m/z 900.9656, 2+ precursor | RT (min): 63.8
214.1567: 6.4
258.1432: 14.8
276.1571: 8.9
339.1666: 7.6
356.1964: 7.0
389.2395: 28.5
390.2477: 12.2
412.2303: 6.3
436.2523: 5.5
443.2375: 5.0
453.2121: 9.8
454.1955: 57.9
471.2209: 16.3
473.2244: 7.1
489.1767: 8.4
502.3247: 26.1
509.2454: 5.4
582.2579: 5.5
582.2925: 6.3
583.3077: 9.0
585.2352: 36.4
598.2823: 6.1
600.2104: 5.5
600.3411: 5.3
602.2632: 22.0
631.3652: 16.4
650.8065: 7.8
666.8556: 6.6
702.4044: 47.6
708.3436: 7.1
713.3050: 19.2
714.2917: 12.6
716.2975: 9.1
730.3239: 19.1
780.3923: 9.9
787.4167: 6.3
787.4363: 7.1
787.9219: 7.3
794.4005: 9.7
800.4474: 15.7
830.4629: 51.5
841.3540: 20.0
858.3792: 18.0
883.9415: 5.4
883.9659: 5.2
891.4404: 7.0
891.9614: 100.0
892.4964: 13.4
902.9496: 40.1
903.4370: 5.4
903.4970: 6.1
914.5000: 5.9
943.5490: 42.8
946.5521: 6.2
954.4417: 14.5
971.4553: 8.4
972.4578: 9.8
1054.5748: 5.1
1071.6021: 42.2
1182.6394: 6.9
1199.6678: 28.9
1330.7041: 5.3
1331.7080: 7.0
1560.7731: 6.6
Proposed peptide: QINDMQQIQAELIEK, probability 99%
Mods: none; Elemental formula: C76H129N21O27S; Calculated mass: 1799.9087 Da; Backbone bonds with an ion: 12 of 14; Neutral mass: 1799.917 Da; Residues the ladder does not order: Q1-I2, E14-K15
Identified fragments: 214.1567 a2 | 258.1432 y2-H2O | 276.1571 y2 | 339.1666 b3-NH3 | 356.1964 b3 | 389.2395 y3 | 453.2121 b4-H2O | 454.1955 b4-NH3 | 471.2209 b4 | 489.1767 internal NDMQ | 502.3247 y4 | 585.2352 b5-NH3 | 600.3411 y10²⁺ | 602.2632 b5 | 631.3652 y5 | 702.4044 y6 | 730.3239 b6 | 780.3923 y13²⁺ | 830.4629 y7 | 841.3540 b7-NH3 | 858.3792 b7 | 891.9614 precursor-H2O²⁺ | 943.5490 y8 | 954.4417 b8-NH3 | 971.4553 b8 | 972.4578 b8 M+1 | 1054.5748 y9-NH3 | 1071.6021 y9 | 1182.6394 y10-NH3 | 1199.6678 y10 | 1330.7041 y11 | 1331.7080 y11 M+1

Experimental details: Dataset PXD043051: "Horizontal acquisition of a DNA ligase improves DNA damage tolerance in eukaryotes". Source species: Adineta vaga. Recorded for this sample: material: whole animal soluble protein extract. The peptides result from digestion with trypsin. The measurements were made on timsTOF Pro.